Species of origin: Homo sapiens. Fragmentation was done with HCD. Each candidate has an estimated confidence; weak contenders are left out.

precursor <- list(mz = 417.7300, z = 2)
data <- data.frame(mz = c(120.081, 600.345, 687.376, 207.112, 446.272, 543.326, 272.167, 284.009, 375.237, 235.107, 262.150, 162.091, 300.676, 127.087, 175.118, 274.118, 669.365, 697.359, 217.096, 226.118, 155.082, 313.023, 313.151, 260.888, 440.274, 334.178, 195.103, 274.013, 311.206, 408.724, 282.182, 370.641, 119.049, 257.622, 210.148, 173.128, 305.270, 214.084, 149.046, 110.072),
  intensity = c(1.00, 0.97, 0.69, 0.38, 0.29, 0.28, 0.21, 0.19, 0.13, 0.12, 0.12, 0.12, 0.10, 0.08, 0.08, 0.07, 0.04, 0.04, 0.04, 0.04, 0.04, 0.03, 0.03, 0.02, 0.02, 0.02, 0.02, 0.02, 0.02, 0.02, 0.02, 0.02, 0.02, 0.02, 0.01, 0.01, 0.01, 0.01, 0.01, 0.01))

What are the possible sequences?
{"FSGPAISR": 0.90}

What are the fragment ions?
imm(F) (120.081), GP-CO internal (127.087), GP internal (155.082), y1 (175.118), a2 (207.112), b2-H2O (217.096), GPA internal (226.118), b2 (235.107), y2 (262.150), y5^2 (272.167), b3-H2O (274.118), PAI internal (282.182), y6^2 (300.676), SGPA internal (313.151), y3 (375.237), prec-H2O^2 (408.724), y4 (446.272), y5 (543.326), y6 (600.345), y7-H2O (669.365), y7 (687.376)